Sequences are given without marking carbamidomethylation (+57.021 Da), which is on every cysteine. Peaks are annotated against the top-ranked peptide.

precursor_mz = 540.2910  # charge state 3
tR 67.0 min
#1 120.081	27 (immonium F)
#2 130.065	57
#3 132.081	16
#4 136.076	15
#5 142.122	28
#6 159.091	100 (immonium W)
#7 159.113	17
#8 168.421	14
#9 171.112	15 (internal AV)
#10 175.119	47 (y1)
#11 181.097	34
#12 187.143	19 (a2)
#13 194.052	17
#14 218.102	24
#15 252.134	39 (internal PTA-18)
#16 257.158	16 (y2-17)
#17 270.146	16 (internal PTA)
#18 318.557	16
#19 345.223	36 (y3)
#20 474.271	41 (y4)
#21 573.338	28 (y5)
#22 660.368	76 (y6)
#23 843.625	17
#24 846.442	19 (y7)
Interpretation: LTPTAFAAWSVEAVR (prob. 90%)
Mods: none
Calculated monoisotopic mass: 1617.8515 Da
Error: -0.2 ppm
Intensity explained: 65%
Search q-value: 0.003
Protein: Ice nucleation protein (PROFUN_00189, A0A2P6P0Y4)
Measured neutral mass: 1617.851 Da
Order not shown by the fragments: L1-A8, A13-V14

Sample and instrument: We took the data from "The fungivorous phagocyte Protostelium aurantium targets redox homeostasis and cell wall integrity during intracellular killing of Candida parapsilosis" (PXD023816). Species listed for the study: Lodderomyces parapsilosis and Planoprotostelium fungivorum. Sample conditions: material: amoeba trophozoite cytoplasmic granules; medium: 2 mM phosphate buffer with Candida parapsilosis as food; extract: 2% acetic acid extract of membrane pellet, 10 kDa concentrated. The digesting enzyme was trypsin. Spectra from Q Exactive HF.